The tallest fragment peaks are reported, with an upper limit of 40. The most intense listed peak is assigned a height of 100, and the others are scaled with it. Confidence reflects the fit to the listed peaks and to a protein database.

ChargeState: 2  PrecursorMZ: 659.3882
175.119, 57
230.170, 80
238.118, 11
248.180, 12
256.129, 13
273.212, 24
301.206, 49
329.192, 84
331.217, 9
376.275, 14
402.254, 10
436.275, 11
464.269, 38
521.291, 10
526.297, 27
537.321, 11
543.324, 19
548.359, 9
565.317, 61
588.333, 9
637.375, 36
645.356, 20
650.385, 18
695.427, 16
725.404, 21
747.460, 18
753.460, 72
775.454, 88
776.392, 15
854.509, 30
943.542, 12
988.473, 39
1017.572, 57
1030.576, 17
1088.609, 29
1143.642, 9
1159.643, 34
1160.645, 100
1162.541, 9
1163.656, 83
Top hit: [TMT6plex]-AYTPLPASIR (prob. 0.99)
Modified residues: a TMT 6/10/11-plex tag on the N-terminus
Chemical formula: C58[13C]4H101N14[15N]O16
Theoretical neutral mass: 1316.7655 Da
Precursor error: -2.8 ppm
Explained intensity: 56%
Bonds covered: 7 of 9
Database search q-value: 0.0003
Measured neutral mass: 1316.762 Da
Order not shown by the fragments: P4-L5, P6-A7
Peaks accounted for: 175.119 -> y1, 230.170 -> intact tag, 238.118 -> int PAS-H2O, 256.129 -> int PAS, 273.212 -> a1, 301.206 -> b1, 436.275 -> a2, 464.269 -> b2, 526.297 -> y5-NH3, 537.321 -> a3, 543.324 -> y5, 565.317 -> b3, 650.385 -> prec-H2O++, 747.460 -> a5, 753.460 -> y7, 775.454 -> b5, 854.509 -> y8, 943.542 -> b7, 1017.572 -> y9, 1030.576 -> b8

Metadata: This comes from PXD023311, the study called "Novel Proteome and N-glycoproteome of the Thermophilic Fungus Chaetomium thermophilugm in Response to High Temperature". The material is from Thermochaetoides thermophila. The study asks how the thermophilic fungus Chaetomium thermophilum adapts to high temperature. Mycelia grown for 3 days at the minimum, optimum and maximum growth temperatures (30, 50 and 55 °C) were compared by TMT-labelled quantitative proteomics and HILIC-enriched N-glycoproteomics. Recorded for this sample: strain: CGMCC 3.17990; material: mycelium; medium: CCM medium; time: 3 days growth; temperature: 30, 50 and 55 °C mixed in one TMT set; fraction: 8. The digest was prepared with trypsin. Setup: Q Exactive Plus, HCD.